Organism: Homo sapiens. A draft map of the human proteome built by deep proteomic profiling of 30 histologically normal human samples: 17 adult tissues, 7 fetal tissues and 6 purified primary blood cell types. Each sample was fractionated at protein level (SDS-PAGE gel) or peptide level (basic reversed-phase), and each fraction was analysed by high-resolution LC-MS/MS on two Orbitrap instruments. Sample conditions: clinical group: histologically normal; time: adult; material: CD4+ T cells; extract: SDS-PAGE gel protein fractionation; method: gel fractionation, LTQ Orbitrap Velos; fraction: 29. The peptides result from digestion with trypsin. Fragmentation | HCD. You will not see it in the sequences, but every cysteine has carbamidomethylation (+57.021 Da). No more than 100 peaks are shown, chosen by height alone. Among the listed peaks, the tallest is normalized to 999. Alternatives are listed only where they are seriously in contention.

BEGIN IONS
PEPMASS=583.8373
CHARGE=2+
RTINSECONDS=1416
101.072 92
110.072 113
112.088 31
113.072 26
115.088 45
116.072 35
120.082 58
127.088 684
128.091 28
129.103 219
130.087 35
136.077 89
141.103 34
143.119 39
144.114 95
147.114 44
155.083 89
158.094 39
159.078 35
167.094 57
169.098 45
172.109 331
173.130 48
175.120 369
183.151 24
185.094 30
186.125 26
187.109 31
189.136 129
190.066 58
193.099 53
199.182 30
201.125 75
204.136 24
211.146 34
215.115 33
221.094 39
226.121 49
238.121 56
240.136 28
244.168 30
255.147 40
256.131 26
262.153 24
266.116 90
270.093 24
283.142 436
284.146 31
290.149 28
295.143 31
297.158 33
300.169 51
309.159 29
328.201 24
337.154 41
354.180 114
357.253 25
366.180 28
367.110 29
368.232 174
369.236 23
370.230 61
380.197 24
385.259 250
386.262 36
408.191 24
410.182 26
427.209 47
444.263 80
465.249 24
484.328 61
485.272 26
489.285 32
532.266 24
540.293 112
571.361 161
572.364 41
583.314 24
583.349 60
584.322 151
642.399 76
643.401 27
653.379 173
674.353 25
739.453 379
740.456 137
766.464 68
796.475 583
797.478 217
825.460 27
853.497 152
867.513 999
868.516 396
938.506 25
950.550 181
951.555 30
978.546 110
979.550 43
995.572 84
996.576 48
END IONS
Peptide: [Carbamyl]-KQAGPASVPLR (prob. 99%)
Mods: carbamylation on the N-terminus | Molecular formula: C50H87N17O15 | Calculated monoisotopic mass: 1165.6568 Da | Error: +2.8 ppm | Intensity explained: 69% | Bond coverage: 9 of 10 | Observed mass: 1165.660 Da | Residues the ladder does not order: P9-L10
Interpreted peaks:
y1 +R: 175.120
y3 +PL: 385.259
y4 +V: 484.328
y5 +S: 571.361
y6 +A: 642.399
y7 +P: 739.453
y7 2+: 370.230
y8 +G: 796.475
y9 +A: 867.513
y10 +Q: 995.572
b1 +[Carbamyl]-K: 172.109
b2 +Q: 300.169
y1-NH3: 158.094
y3-NH3: 368.232
y10-NH3: 978.546
y10-H2O 2+: 489.285
b2-NH3: 283.142
b3-NH3: 354.180
b6-NH3 2+: 290.149
a1: 144.114
internal GP-CO: 127.088
internal PA-CO: 141.103
internal GP: 155.083
internal AS: 159.078
internal PA: 169.098
internal PL-CO: 183.151
internal SV: 187.109
internal PL: 211.146
internal AGP: 226.121
internal PAS-H2O: 238.121
internal PAS: 256.131
internal AGPA: 297.158
Q immonium: 101.072
R-NH3 immonium: 112.088
internal GP-CO iso1: 128.091
b2-NH3 iso1: 284.146
y3-NH3 iso1: 369.236
y3 iso1: 386.262
y5 iso1: 572.364
y6 iso1: 643.401
y7 iso1: 740.456
y8 iso1: 797.478
y9 iso1: 868.516
y10-NH3 iso1: 979.550
y10 iso1: 996.576